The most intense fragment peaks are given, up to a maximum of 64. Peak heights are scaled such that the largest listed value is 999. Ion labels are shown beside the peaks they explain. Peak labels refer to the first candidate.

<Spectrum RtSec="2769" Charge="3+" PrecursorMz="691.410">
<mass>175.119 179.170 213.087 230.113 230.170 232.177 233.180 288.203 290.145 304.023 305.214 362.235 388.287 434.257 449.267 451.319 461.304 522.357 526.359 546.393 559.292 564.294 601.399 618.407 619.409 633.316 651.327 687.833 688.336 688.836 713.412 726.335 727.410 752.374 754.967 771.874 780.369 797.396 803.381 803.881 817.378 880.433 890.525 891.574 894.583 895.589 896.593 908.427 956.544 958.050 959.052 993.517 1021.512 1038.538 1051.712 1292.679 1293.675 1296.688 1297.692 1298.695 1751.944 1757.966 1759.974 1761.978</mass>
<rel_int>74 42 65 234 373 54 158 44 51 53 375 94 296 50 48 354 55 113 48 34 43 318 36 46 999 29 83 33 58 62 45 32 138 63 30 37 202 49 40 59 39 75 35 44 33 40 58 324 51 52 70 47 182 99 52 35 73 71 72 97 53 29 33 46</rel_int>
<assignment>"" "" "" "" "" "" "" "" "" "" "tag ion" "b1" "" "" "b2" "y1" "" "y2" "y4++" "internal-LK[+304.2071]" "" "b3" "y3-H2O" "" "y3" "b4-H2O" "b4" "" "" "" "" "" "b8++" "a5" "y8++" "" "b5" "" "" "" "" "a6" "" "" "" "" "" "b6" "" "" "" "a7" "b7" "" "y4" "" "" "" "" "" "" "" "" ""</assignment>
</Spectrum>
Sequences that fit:
1) [+304.2071]-GSDSEQLK[+304.2071]PAK[+304.2071] [0.99]
Modifications: a TMTpro tag on the N-terminus, a TMTpro tag on K8 and a TMTpro tag on K11
Calculated monoisotopic mass: 2071.2095 Da
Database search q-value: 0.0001
Measured neutral mass: 2071.208 Da
Residues the ladder does not order: none

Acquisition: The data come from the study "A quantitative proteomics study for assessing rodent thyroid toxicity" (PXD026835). The sample derives from Rattus norvegicus. Sample conditions: strain: Wistar (RjHan:WI), male; material: liver; fraction: 2. Enzyme used for proteolysis: trypsin. Peptides were fragmented with HCD and the spectra were recorded on Q Exactive HF.